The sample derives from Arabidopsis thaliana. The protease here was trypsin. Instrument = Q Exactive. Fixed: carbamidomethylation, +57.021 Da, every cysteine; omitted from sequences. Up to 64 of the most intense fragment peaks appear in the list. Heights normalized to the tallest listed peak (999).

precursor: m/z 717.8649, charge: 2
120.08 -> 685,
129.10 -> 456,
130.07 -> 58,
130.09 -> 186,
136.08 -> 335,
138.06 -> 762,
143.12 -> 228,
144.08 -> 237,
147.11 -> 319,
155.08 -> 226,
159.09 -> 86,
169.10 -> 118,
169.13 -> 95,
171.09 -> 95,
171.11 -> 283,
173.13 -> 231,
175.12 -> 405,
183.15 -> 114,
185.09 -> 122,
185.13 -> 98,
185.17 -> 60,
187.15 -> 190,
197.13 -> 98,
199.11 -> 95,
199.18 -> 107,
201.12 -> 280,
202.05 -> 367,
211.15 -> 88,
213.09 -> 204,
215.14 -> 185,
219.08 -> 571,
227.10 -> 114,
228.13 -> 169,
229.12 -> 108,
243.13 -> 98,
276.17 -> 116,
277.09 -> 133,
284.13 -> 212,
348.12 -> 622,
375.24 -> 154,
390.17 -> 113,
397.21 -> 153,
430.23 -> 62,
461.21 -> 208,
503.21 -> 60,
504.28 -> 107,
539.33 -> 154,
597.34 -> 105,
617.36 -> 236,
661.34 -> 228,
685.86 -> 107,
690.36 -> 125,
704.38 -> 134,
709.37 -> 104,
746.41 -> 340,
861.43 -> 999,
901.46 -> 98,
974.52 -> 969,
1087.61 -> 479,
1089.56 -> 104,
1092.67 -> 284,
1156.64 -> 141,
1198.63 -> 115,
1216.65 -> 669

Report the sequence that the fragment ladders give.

Precursor m/z 717.8649 at 2+ works out to 1433.715 Da neutral mass.

From a start of water plus a proton (19.018), the y ions read from the C-terminal end:
y1 175.12: +156.10 = R
y2 276.17: +101.05 = T
y3 375.24: +99.07 = V
y4 504.28: +129.04 = E
y5 617.36: +113.08 = L/I
y6 746.41: +129.05 = E
y7 861.43: +115.02 = D
y8 974.52: +113.09 = L/I
y9 1087.61: +113.09 = L/I
y10 1216.65: +129.04 = E
How far from the last y ion to MH+? 218.07 = a gap (could be A + M(+15.99), or M + S, in either order)

b series from the N-terminal end, starting value H+ (1.007):
b2 219.08: +218.07 = a gap (could be A + M(+15.99), or M + S, in either order)
b3 348.12: +129.04 = E
b4 461.21: +113.09 = L/I

These singly charged ions give only part of the sequence: {218.07}ELLDELEVTR. Leu and Ile weigh the same, so both are written L.

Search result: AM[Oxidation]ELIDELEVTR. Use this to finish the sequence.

Gap 218.07 -> AM[Oxidation] (218.073)
Total: 1433.707 Da calculated, 1433.715 Da from the precursor.

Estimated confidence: confident, 99%
Assignments: 175.12 (y1), 276.17 (y2), 375.24 (y3), 504.28 (y4), 617.36 (y5), 746.41 (y6), 861.43 (y7), 974.52 (y8), 1087.61 (y9), 1216.65 (y10), 219.08 (b2), 348.12 (b3), 461.21 (b4), 1198.63 (y10-H2O), 155.08 (b2-CH4SO), 284.13 (b3-CH4SO), 397.21 (b4-CH4SO), 685.86 (parent-CH4SO++), 390.17 (internal-M[Oxidation]EL)